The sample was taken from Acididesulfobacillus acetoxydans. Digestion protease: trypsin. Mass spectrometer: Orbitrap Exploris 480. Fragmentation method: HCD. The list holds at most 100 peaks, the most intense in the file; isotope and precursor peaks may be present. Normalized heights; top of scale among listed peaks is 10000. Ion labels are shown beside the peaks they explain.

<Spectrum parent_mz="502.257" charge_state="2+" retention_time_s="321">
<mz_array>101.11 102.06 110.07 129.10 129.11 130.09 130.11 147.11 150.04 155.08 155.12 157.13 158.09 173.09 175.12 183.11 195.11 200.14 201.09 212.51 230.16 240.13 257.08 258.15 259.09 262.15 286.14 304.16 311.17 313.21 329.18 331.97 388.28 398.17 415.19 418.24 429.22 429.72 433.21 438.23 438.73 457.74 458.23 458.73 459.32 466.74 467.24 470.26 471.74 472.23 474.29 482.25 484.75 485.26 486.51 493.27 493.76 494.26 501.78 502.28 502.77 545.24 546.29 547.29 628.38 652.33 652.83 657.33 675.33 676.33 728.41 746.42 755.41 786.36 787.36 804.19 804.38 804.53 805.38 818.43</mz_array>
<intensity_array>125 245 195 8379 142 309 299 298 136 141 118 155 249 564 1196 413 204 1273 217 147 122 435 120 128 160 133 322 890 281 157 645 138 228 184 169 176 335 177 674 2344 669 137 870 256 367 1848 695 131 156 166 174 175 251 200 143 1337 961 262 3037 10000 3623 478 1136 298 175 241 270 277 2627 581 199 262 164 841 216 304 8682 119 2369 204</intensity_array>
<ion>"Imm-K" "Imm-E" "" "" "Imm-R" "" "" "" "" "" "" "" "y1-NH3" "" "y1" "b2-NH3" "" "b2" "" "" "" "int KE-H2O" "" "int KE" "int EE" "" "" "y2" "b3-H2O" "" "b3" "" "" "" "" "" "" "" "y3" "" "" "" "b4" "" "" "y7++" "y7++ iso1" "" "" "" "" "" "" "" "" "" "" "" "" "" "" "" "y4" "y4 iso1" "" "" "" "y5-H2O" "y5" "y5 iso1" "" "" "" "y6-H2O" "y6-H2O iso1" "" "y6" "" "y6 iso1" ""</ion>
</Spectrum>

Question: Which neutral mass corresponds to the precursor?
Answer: First m/z − 1.00728, then × 2: 1002.499 Da.

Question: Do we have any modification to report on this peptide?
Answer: No, nothing to report.

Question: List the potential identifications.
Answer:
- AKEEIEER - near certain